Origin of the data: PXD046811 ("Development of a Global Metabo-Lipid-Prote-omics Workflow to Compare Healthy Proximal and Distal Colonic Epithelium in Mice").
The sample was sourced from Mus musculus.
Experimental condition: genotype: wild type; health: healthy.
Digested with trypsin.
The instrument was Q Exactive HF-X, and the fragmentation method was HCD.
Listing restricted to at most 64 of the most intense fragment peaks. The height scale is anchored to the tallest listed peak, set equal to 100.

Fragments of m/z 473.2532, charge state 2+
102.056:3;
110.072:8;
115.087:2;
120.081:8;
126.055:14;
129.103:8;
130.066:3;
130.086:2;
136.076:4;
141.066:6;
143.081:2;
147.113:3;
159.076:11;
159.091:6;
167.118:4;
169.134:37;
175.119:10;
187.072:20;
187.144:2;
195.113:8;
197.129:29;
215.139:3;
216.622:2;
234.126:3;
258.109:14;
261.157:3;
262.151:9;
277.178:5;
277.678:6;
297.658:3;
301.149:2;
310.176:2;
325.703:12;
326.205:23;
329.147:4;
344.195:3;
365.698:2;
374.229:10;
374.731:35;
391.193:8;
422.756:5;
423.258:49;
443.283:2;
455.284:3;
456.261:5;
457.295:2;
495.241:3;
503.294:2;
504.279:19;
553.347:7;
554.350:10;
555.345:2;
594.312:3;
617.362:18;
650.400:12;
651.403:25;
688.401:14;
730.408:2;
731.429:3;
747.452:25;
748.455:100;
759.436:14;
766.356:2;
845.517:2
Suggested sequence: GEAALLESR
P(correct): 99%
Modified residues: none; Formula: C39H68N12O15; Calculated mass: 944.4927 Da; Mass error: -0.9 ppm; Intensity explained: 22%; Bond coverage: 7 of 8; Species: Mus musculus
Annotated peaks:
102.056	immonium E
159.076	a2
175.119	y1
187.072	b2
258.109	b3
262.151	y2
301.149	a4
329.147	b4
391.193	y3
504.279	y4
617.362	y5
688.401	y6
759.436	y7